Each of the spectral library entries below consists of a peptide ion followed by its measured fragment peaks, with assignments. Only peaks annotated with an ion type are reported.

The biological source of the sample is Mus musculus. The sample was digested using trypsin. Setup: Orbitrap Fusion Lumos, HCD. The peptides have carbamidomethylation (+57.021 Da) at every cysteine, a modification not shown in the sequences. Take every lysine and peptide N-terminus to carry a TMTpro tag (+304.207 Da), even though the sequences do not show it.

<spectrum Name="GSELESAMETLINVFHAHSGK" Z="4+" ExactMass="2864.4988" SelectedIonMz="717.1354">
<mz_values>102.055 104.053 110.071 120.081 209.103 228.134 233.095 261.091 305.215 366.719 449.268 451.322 470.768 508.343 544.303 550.315 578.311 595.376 650.860 663.398 691.396 707.400 732.434 763.942 792.447 803.471 814.468 820.439 870.484 878.990 889.462 907.473 940.532 960.497 978.507 1087.595 1109.552 1110.552</mz_values>
<intensity_values>14 12 15 14 6 6 7 13 8 7 7 15 13 24 15 7 100 44 25 6 70 30 35 8 5 31 17 38 11 12 29 20 14 15 41 11 7 7</intensity_values>
<ann>"imm E" "imm M" "imm H" "imm F" "int(HA)" "int(IN)" "int(ME-CO)" "int(ME)" "cleaved tag" "y4^2" "b2" "y1" "y6^2" "y2" "y7^2" "a3" "b3" "y3" "y9^2" "a4" "b4" "y10^2" "y4" "y11^2" "a5" "y5" "y12^2" "b5" "y13-NH3^2" "y13^2" "b6-H2O" "b6" "y6" "b7-H2O" "b7" "y7" "b8" "b8 13C"</ann>
</spectrum>
Confidence: 0.99

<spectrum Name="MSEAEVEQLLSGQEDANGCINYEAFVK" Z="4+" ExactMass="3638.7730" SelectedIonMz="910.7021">
<mz_values>102.055 120.081 136.076 186.088 201.087 201.123 229.118 240.098 258.109 278.114 305.215 357.176 364.150 407.156 436.254 451.320 523.287 550.389 652.331 697.458 723.367 768.494 852.411 897.539 951.479 1060.598 1080.520 1174.641 1208.584 1321.669</mz_values>
<intensity_values>4 13 10 4 8 7 14 16 16 4 11 5 6 5 11 100 4 48 18 36 24 30 94 15 48 8 28 6 23 13</intensity_values>
<ann>"imm E" "imm F" "imm Y" "int(GQ)" "int(EA)" "int(LS)" "int(EV)" "int(EQ-H2O)" "int(EQ)" "int(NY)" "cleaved tag" "int(VEQ)" "int(YEA)" "int(NYE)" "b1" "y1" "b2" "y2" "b3" "y3" "b4" "y4" "b5" "y5" "b6" "y6" "b7" "y7" "b8" "b9"</ann>
</spectrum>
Confidence: 0.99

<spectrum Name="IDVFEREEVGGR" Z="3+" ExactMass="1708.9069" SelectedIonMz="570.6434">
<mz_values>112.087 120.081 158.093 175.119 215.114 272.136 277.118 289.162 305.216 388.231 393.200 401.713 418.300 517.274 532.807 533.327 539.768 564.641 589.303 597.330 628.307 632.395 638.304 646.317 661.851 711.385 739.896 779.465 785.393 908.506 914.435 1061.503 1160.572 1275.599</mz_values>
<intensity_values>4 13 8 14 3 5 2 9 2 20 4 15 6 10 4 42 4 4 100 3 3 18 3 15 15 3 5 7 8 5 12 12 4 12</intensity_values>
<ann>"imm R-NH3" "imm F" "y1-NH3" "y1" "y2-NH3" "y3-NH3" "int(FE)" "y3" "cleaved tag" "y4" "y7-NH3^2" "y7^2" "b1" "y5" "b6^2" "b2" "y9^2" "precursor-H2O^3" "y10^2" "b7^2" "y6-H2O" "b3" "y11-NH3^2" "y6" "b8^2" "b9^2" "b10^2" "b4" "y7-NH3" "b5" "y8-NH3" "y9-NH3" "y10-NH3" "y11-NH3"</ann>
</spectrum>
Confidence: 0.99